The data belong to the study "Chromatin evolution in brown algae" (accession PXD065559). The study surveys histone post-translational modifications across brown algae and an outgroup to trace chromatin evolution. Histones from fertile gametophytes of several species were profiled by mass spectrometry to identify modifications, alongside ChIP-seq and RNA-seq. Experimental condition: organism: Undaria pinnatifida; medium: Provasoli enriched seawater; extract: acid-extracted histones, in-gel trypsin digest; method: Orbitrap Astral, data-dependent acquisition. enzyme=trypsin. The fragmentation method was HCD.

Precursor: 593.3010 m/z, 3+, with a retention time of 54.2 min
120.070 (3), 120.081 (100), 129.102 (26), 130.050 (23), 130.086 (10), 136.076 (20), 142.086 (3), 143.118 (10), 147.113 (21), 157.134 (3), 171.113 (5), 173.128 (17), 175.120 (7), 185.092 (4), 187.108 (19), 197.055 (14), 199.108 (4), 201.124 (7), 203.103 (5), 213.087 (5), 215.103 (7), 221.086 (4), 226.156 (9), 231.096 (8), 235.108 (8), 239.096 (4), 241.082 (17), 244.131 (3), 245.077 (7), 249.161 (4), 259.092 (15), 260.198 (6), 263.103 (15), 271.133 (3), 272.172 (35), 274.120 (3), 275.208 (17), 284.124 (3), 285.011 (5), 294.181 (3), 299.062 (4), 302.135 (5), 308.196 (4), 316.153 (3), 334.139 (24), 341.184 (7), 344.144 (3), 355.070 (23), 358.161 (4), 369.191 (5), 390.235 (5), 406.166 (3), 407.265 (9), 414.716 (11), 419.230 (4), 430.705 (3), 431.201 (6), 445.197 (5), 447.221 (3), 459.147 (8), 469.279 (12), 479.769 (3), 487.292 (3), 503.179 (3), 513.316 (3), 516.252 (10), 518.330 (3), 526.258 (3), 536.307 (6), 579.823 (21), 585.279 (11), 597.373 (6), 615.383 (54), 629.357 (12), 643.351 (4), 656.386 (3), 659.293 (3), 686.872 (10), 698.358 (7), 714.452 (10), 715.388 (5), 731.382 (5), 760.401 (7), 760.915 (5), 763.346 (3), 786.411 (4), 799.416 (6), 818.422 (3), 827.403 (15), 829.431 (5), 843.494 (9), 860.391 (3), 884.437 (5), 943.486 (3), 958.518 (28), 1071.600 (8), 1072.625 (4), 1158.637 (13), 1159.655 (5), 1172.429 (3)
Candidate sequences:
1) (fo)-TEFDVSLDEVPKDKK: leaning, 75%
2) T(fo)EFDVSLDEVPKDKK: doubtful, 10%
These differ only in where the modification sits.
Measured neutral mass: 1776.881 Da
Matched peaks for the leading candidate:
* 120.08 = immonium F
* 129.10 = y1-H2O
* 130.05 = b1
* 130.09 = y1-NH3
* 147.11 = y1
* 173.13 = SL-CO internal
* 187.11 = y3-NH3 2+
* 201.12 = SL internal
* 215.10 = DV internal
* 226.16 = PK internal
* 231.10 = a2
* 235.11 = FD-CO internal
* 241.08 = b2-H2O
* 244.13 = KD internal
* 245.08 = DE internal
* 259.09 = b2
* 263.10 = FD internal
* 275.21 = y2
* 284.12 = DVS-H2O internal
* 302.14 = DVS internal
* 308.20 = y5 2+
* 316.15 = SLD internal
* 341.18 = PKD internal
* 344.14 = DEV internal
* 358.16 = LDE internal
* 390.24 = y3
* 406.17 = b3
* 469.28 = PKDK internal
* 479.77 = y8 2+
* 503.18 = b4-H2O
* 518.33 = y4
* 536.31 = y9 2+
* 579.82 = y10 2+
* 597.37 = y5-H2O
* 615.38 = y5
* 629.36 = y11 2+
* 686.87 = y12 2+
* 714.45 = y6
* 760.40 = y13 2+
* 843.49 = y7
* 958.52 = y8
* 1071.60 = y9
* 1158.64 = y10